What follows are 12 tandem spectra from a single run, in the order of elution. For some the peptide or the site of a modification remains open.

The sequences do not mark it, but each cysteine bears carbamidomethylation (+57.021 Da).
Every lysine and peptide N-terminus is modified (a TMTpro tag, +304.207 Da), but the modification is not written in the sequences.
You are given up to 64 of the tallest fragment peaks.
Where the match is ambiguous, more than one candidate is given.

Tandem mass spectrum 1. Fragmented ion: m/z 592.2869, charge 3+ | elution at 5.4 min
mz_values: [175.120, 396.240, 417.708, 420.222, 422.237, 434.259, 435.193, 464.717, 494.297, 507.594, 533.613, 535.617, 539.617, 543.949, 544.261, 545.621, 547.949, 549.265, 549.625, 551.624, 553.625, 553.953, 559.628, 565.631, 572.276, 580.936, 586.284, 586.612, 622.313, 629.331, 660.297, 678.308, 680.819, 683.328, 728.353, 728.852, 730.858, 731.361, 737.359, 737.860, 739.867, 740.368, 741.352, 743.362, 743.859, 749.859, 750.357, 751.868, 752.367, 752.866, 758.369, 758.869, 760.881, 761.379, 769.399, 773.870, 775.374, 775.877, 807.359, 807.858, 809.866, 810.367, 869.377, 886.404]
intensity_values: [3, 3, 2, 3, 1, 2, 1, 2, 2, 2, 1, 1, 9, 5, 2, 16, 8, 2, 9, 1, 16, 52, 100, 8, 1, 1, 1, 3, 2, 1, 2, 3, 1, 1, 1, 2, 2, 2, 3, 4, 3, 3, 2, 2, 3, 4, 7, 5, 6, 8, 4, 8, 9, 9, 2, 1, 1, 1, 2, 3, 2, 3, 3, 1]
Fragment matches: 175.120 is y1+ +R, 420.222 is y4+ +TSG, 549.265 is y5+ +E, 678.308 is y6+ +E, 417.708 is y7++ +R, 434.259 is b1+ +E, 660.297 is y6-H2O+, 544.261 is y10-H3PO4++, 622.313 is y11-H3PO4++, 422.237 is b5-H3PO4++, 629.331 is b8-H3PO4++, 559.628 is precursor-H3PO4+++, 586.284 is precursor-H2O+++, 586.612 is precursor-NH3+++
Possible identities:
1) ERPSS(+79.97)REETSGR	70%
2) ERPS(+79.97)SREETSGR	30%

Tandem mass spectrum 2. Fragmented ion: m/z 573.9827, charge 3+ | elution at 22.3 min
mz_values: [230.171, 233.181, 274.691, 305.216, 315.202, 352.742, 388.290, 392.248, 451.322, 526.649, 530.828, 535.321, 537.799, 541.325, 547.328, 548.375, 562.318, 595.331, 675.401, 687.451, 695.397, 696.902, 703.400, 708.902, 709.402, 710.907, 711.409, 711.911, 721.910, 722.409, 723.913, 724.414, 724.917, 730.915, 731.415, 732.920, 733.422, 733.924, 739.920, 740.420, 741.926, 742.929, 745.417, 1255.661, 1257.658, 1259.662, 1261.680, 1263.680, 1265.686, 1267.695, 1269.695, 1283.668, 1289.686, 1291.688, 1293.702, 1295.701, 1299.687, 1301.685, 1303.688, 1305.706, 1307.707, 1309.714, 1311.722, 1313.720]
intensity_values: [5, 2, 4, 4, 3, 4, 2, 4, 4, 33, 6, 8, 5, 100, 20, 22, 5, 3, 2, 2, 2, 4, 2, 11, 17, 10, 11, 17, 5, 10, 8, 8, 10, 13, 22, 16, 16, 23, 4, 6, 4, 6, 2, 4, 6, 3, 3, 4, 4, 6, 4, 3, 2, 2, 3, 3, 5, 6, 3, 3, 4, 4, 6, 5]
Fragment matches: 451.322 is y1+ +K, 548.375 is y2+ +P, 274.691 is y2++, 352.742 is y3++ +R, 530.828 is y6++ +LNE, 392.248 is b1+ +S, 687.451 is y3-NH3+, 562.318 is b3-H3PO4+, 675.401 is b4-H3PO4+, 537.799 is b7-H3PO4++, 541.325 is precursor-H3PO4+++, 305.216 is tag ion
Possible identities:
1) STS(+79.97)LNERPK	70%
2) ST(+79.97)SLNERPK	25%

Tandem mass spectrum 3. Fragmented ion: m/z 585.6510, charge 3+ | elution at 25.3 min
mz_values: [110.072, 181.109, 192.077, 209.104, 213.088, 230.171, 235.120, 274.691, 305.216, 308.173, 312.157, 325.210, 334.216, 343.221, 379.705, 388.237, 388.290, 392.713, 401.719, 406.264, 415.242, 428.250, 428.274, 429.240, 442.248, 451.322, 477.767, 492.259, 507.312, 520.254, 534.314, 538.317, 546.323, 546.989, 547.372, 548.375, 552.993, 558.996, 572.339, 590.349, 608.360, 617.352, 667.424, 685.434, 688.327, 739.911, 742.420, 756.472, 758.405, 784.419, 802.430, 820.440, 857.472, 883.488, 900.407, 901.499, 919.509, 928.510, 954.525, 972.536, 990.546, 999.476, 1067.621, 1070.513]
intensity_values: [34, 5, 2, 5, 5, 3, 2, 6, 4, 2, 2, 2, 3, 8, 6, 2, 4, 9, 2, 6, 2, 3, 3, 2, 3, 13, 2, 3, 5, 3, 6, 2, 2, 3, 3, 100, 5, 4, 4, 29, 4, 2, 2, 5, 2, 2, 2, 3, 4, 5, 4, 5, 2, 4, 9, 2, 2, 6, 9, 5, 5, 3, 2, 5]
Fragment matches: 451.322 is y1+ +K, 548.375 is y2+ +P, 274.691 is y2++, 685.434 is y3+ +H, 343.221 is y3++, 756.472 is y4+ +A, 428.274 is y5++ +V, 1067.621 is y7+ +PD, 534.314 is y7++, 406.264 is b1+ +T, 507.312 is b2+ +T, 688.327 is b3+ +T(+79.97), 900.407 is b5+ +PD, 999.476 is b6+ +V, 1070.513 is b7+ +A, 667.424 is y3-H2O+, 590.349 is b3-H3PO4+, 802.430 is b5-H3PO4+, 901.499 is b6-H3PO4+, 972.536 is b7-H3PO4+, 552.993 is precursor-H3PO4+++, 181.109 is int AH-CO, 209.104 is int AH, 213.088 is int PD, 235.120 is int HP, 308.173 is int VAH, 312.157 is int PDV, 520.254 is int PDVAH, 110.072 is imm. H, 305.216 is tag ion
Possible identities:
1) TTT(+79.97)PDVAHPK	98%

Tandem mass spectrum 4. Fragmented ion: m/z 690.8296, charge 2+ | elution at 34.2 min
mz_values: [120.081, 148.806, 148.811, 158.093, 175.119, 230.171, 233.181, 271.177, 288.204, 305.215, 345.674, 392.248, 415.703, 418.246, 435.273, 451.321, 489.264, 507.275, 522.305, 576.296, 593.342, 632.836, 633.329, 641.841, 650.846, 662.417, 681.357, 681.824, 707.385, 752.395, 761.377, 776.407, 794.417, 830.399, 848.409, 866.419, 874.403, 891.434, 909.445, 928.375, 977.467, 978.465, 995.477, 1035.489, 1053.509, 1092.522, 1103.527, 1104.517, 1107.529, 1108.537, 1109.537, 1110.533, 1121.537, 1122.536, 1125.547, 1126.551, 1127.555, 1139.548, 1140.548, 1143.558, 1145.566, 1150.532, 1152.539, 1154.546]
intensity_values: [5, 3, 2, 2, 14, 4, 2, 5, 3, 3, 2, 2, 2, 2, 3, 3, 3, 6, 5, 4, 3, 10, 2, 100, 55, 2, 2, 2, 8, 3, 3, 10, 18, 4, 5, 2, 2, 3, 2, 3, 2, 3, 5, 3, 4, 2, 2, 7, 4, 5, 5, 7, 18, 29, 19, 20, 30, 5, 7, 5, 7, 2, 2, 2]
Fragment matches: 175.119 is y1+ +R, 288.204 is y2+ +L, 435.273 is y3+ +F, 522.305 is y4+ +S, 593.342 is y5+ +A, 707.385 is y6+ +N, 392.248 is b1+ +S, 507.275 is b2+ +D, 158.093 is y1-NH3+, 271.177 is y2-NH3+, 418.246 is y3-NH3+, 776.407 is y7-H3PO4+, 891.434 is y8-H3PO4+, 489.264 is b2-H2O+, 576.296 is b3-H3PO4+, 761.377 is b5-H3PO4+, 848.409 is b6-H3PO4+, 928.375 is b6-H2O+, 995.477 is b7-H3PO4+, 641.841 is precursor-H3PO4++, 681.824 is precursor-H2O++, 120.081 is imm. F, 305.215 is tag ion
Possible identities:
1) SDS(+79.97)NASFLR	90%
2) S(+79.97)DSNASFLR	10%

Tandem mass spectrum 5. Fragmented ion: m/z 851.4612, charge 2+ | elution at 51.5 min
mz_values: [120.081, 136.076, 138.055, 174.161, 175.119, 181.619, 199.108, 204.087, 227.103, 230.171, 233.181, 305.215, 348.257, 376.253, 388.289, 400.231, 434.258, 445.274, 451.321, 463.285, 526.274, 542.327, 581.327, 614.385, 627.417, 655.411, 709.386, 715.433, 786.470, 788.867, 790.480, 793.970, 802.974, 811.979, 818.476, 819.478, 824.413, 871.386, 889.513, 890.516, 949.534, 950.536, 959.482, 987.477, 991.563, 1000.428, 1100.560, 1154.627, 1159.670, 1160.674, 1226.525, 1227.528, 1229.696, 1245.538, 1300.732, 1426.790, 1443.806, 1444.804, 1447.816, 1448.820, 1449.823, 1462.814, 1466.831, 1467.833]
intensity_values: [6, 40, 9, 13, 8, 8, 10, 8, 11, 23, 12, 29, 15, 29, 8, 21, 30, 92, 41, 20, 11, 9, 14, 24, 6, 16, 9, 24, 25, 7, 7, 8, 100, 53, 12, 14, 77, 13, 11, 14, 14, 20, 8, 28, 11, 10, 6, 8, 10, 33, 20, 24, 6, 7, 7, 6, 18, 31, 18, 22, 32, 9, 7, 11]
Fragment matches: 451.321 is y1+ +K, 614.385 is y2+ +Y, 715.433 is y3+ +T, 786.470 is y4+ +A, 949.534 is y5+ +Y, 1159.670 is y7+ +PL, 376.253 is b1+ +A, 445.274 is b2-H3PO4+, 542.327 is b3-H3PO4+, 655.411 is b4-H3PO4+, 818.476 is b5-H3PO4+, 889.513 is b6-H3PO4+, 348.257 is a1+, 136.076 is imm. Y, 305.215 is tag ion
Possible identities:
1) AS(+79.97)PLYATYK	99%

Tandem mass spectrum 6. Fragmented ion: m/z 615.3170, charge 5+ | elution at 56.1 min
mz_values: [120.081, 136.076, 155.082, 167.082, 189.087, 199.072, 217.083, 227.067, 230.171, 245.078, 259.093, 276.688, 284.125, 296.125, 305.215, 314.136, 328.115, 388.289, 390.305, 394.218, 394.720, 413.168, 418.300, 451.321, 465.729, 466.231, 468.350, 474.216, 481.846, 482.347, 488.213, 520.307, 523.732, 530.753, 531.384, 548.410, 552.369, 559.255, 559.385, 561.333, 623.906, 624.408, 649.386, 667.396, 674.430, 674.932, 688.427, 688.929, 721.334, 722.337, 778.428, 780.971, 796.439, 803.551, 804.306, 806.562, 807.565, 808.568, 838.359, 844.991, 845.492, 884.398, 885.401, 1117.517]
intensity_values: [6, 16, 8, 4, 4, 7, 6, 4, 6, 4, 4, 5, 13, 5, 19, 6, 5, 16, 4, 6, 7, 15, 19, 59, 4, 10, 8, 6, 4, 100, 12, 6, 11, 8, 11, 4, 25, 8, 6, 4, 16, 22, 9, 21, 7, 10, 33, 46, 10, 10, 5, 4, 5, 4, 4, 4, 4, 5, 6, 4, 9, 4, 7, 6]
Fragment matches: 451.321 is y1+ +K, 552.369 is y2+ +T, 276.688 is y2++, 667.396 is y3+ +D, 796.439 is y4+ +E, 418.300 is b1+ +L, 531.384 is b2+ +L, 482.347 is b3++ +K, 559.385 is b5++ +PG, 623.906 is b6++ +E, 688.427 is b7++ +E, 844.991 is b10++ +PSE, 649.386 is y3-H2O+, 778.428 is y4-H2O+, 390.305 is a1+, 155.082 is int PG, 189.087 is int SE-CO, 199.072 is int SE-H2O, 217.083 is int SE, 227.067 is int DE-H2O, 245.078 is int DE, 259.093 is int EE, 284.125 is int PGE, 296.125 is int EPS-H2O, 314.136 is int EPS, 413.168 is int PGEE, 136.076 is imm. Y, 305.215 is tag ion, 624.408 is b6++ 13C, 688.929 is b7++ 13C
Possible identities:
1) LLKPGEEPSEY(+79.97)TDEEDTK	55%
2) LLKPGEEPSEYT(+79.97)DEEDTK	35%
3) LLKPGEEPS(+79.97)EYTDEEDTK	10%

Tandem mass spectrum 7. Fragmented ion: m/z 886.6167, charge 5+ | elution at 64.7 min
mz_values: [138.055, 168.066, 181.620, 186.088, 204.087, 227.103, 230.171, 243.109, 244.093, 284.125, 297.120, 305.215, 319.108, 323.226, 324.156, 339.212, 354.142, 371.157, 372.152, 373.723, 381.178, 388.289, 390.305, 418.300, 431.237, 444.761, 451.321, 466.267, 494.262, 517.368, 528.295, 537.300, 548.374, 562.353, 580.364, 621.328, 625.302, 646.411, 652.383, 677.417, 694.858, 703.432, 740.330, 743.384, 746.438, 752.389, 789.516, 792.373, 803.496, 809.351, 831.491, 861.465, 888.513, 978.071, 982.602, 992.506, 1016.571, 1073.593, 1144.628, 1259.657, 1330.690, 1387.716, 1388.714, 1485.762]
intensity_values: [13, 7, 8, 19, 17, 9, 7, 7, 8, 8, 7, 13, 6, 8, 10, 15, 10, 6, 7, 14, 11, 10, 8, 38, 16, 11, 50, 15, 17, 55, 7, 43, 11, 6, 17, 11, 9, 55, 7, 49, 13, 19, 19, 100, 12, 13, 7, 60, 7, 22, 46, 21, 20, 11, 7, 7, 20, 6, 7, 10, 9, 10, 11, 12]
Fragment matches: 451.321 is y1+ +K, 580.364 is y2+ +E, 677.417 is y3+ +P, 339.212 is y3++, 792.373 is y11++, 418.300 is b1+ +I, 517.368 is b2+ +V, 646.411 is b3+ +E, 703.432 is b4+ +G, 831.491 is b5+ +Q, 888.513 is b6+ +G, 1016.571 is b7+ +Q, 1073.593 is b8+ +G, 1144.628 is b9+ +A, 1259.657 is b10+ +D, 1330.690 is b11+ +A, 1387.716 is b12+ +G, 562.353 is y2-H2O+, 746.438 is y4-H3PO4+, 373.723 is y4-H3PO4++, 861.465 is y5-H3PO4+, 431.237 is y5-H3PO4++, 992.506 is y6-H3PO4+, 1388.714 is y10-H3PO4+, 694.858 is y10-H3PO4++, 1485.762 is y11-H3PO4+, 743.384 is y11-H3PO4++, 390.305 is a1+, 803.496 is a5+, 186.088 is int GQ, 227.103 is int PE, 243.109 is int GQG, 244.093 is int GAD, 284.125 is int PEG, 319.108 is int CSA, 324.156 is int PPE, 371.157 is int PSAD, 372.152 is int EGQG, 381.178 is int PPEG, 494.262 is int PPEGL, 625.302 is int PPEGLM, 305.215 is tag ion
Possible identities:
1) IVEGQGQGADAGPSADEVNNNTCSAVPPEGLMDS(+79.97)PEK	99%

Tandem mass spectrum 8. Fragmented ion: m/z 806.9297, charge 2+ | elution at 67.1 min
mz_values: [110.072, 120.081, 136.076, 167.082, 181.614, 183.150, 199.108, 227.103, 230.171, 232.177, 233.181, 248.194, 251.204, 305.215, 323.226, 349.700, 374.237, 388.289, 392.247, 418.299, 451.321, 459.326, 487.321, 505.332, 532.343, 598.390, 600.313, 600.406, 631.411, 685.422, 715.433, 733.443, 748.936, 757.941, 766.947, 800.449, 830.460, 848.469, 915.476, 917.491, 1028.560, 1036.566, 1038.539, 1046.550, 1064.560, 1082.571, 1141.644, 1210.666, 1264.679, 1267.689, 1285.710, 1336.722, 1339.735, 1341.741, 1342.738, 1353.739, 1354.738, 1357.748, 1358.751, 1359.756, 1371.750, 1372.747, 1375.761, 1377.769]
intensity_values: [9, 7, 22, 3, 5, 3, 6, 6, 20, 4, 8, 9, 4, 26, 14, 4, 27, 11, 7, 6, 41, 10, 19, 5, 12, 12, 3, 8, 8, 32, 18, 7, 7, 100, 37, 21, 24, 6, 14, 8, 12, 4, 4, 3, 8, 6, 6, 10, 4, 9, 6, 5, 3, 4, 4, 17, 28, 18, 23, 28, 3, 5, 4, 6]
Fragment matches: 451.321 is y1+ +K, 598.390 is y2+ +F, 685.422 is y3+ +S, 800.449 is y4+ +D, 915.476 is y5+ +D, 1028.560 is y6+ +L, 1141.644 is y7+ +I, 487.321 is b2-H3PO4+, 600.406 is b3-H3PO4+, 715.433 is b4-H3PO4+, 830.460 is b5-H3PO4+, 917.491 is b6-H3PO4+, 1064.560 is b7-H3PO4+, 757.941 is precursor-H3PO4++, 120.081 is imm. F, 305.215 is tag ion
Possible identities:
1) S(+79.97)ILDDSFK	99%

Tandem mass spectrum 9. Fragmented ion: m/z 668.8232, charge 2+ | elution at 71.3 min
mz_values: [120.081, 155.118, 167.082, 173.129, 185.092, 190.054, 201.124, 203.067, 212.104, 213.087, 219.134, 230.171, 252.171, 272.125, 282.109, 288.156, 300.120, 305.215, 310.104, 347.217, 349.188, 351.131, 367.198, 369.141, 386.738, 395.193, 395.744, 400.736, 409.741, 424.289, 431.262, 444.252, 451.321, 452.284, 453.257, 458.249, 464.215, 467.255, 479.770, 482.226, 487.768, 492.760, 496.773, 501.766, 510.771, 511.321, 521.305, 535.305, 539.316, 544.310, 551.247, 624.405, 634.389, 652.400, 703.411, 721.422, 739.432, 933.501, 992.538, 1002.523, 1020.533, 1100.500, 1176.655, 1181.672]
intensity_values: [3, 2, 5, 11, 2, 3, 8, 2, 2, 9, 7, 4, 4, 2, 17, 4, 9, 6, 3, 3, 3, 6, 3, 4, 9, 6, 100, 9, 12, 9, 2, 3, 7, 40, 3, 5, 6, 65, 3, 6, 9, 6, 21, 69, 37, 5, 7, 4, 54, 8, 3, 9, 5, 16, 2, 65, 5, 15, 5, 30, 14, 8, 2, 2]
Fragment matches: 219.134 is y2+ +LS, 452.284 is b1+ +F, 539.316 is b2+ +S, 652.400 is b3+ +I, 201.124 is y2-H2O+, 288.156 is y3-H2O+, 521.305 is b2-H2O+, 634.389 is b3-H2O+, 721.422 is b4-H3PO4+, 933.501 is b6-H3PO4+, 1020.533 is b7-H3PO4+, 1100.500 is b7-H2O+, 424.289 is a1+, 511.321 is a2+, 624.405 is a3+, 282.109 is int PDS-H2O, 300.120 is int PDS, 120.081 is imm. F, 305.215 is tag ion
Possible identities:
1) FSIS(+79.97)PDSLS	99%

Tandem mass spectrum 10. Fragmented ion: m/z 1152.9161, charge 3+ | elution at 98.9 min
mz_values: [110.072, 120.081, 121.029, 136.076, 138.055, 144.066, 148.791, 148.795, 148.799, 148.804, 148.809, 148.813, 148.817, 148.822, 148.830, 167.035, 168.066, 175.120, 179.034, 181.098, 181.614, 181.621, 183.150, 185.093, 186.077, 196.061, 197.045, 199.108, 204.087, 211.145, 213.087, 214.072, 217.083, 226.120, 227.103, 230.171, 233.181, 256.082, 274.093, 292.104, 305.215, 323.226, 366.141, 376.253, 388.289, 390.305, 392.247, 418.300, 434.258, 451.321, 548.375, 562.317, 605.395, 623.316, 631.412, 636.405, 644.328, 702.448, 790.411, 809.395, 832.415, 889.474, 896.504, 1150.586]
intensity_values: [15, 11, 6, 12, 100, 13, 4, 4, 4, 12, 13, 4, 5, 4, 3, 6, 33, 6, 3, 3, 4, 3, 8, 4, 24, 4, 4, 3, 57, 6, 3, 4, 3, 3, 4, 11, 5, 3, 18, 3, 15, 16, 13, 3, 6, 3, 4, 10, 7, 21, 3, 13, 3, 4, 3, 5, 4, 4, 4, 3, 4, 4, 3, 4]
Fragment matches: 451.321 is y1+ +K, 605.395 is y3+ +PG, 702.448 is y4+ +P, 392.247 is b1+ +S, 623.316 is b3+ +CA, 809.395 is b4+ +W, 120.081 is imm. F, 305.215 is tag ion
Possible identities:
1) SCAWPTSNFSPLPPSPPIM(+15.99)ISS(+79.97)PPGK	30%
2) SCAWPTSNFSPLPPSPPIM(+15.99)IS(+79.97)SPPGK	10%
3) SCAWPTSNFS(+79.97)PLPPSPPIM(+15.99)ISSPPGK	5%
4) SCAWPTSNFSPLPPS(+79.97)PPIM(+15.99)ISSPPGK	5%
5) another sequence or form	50%

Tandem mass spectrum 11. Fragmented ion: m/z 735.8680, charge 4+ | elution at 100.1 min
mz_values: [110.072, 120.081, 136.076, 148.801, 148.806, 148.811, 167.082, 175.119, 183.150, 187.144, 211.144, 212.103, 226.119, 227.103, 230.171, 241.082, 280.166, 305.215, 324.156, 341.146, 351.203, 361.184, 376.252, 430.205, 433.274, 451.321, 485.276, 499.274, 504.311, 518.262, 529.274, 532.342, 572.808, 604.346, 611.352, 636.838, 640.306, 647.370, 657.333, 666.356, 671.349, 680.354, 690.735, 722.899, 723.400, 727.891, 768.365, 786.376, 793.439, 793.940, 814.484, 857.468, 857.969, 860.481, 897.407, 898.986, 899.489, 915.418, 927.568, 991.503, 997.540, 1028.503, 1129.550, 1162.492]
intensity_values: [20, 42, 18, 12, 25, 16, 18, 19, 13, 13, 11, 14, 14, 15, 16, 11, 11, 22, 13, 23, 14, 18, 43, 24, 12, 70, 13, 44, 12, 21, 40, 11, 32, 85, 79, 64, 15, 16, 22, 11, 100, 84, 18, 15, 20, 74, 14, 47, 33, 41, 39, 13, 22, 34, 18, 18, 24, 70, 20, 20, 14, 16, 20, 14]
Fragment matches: 175.119 is y1+ +R, 361.184 is y3+ +GE, 433.274 is b1+ +Q, 504.311 is b2+ +A, 860.481 is b5+ +LNE, 997.540 is b6+ +H, 499.274 is b6++, 572.808 is b7++ +F, 636.838 is b8++ +Q, 680.354 is b9++ +S, 793.439 is b11++ +IL, 857.468 is b12++ +Q, 430.205 is y4-H3PO4+, 529.274 is y5-H3PO4+, 657.333 is y6-H3PO4+, 786.376 is y7-H3PO4+, 915.418 is y8-H3PO4+, 1028.503 is y9-H3PO4+, 1129.550 is y10-H3PO4+, 671.349 is b9-H2O++, 727.891 is b10-H2O++, 898.986 is b13-H2O++, 110.072 is imm. H, 120.081 is imm. F, 305.215 is tag ion, 793.940 is b11++ 13C, 857.969 is b12++ 13C, 899.489 is b13-H2O++ 13C
Possible identities:
1) QALNEHFQSILQTLEEQVS(+79.97)GER	99%

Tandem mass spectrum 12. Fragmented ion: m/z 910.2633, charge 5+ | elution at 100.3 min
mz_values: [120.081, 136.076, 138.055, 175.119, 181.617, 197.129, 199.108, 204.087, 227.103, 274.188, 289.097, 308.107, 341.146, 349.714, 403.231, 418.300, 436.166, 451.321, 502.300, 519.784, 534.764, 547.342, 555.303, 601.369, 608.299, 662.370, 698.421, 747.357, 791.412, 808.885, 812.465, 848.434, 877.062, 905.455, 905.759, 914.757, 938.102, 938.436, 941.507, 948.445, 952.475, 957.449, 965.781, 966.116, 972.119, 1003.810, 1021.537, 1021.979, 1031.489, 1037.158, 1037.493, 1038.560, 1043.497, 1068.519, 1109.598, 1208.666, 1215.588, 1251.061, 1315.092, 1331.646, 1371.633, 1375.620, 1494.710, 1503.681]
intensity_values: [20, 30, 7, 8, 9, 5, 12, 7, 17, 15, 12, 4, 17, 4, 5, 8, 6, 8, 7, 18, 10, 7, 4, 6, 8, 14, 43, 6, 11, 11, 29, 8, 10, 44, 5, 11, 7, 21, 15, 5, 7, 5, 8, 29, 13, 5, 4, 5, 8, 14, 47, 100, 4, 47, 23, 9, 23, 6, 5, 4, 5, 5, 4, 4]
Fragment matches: 175.119 is y1+ +R, 274.188 is y2+ +V, 403.231 is y3+ +E, 502.300 is y4+ +V, 601.369 is y5+ +V, 698.421 is y6+ +P, 349.714 is y6++, 812.465 is y7+ +N, 941.507 is y8+ +E, 1038.560 is y9+ +P, 519.784 is y9++, 1109.598 is y10+ +A, 555.303 is y10++, 1208.666 is y11+ +V, 418.300 is b1+ +L, 547.342 is b2+ +E, 662.370 is b3+ +D, 791.412 is b4+ +E, 848.434 is b5+ +G, 905.455 is b6+ +G, 1068.519 is b7+ +Y, 1215.588 is b8+ +F, 1375.620 is b9+ +C, 1503.681 is b10+ +Q, 938.102 is b21+++, 1021.537 is y9-NH3+, 197.129 is int PV, 199.108 is int PE-CO, 227.103 is int PE, 289.097 is int CQ, 308.107 is int FC, 341.146 is int PEN, 436.166 is int FCQ, 120.081 is imm. F, 136.076 is imm. Y, 938.436 is b21+++ 13C
Possible identities:
1) LEDEGGYFCQLYTEDTHHQIATLTVLVAPENPVVEVR	99%

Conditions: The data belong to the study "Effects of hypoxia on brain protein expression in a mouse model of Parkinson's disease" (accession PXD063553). The material is from Mus musculus. The study tests whether chronic continuous hypoxia (11% oxygen) prevents neurodegeneration in a mouse Parkinson's disease model made by intrastriatal injection of alpha-synuclein preformed fibrils, with alpha-synuclein monomer as the control. Substantia nigra proteomes and phosphoproteomes from four groups (monomer or fibril injection, each under normoxia or hypoxia) were quantified by TMTpro multiplexing. The sample: strain: C57BL/6J; material: substantia nigra; extract: phosphopeptide enrichment (Fe-NTA); method: TMTpro multiplex, Orbitrap LC-MS/MS; mixed conditions: alpha-synuclein monomer or preformed fibril injection, normoxia (21% oxygen) or hypoxia (11% oxygen). The peptides come from proteins digested with trypsin. The peptide ions were fragmented by HCD.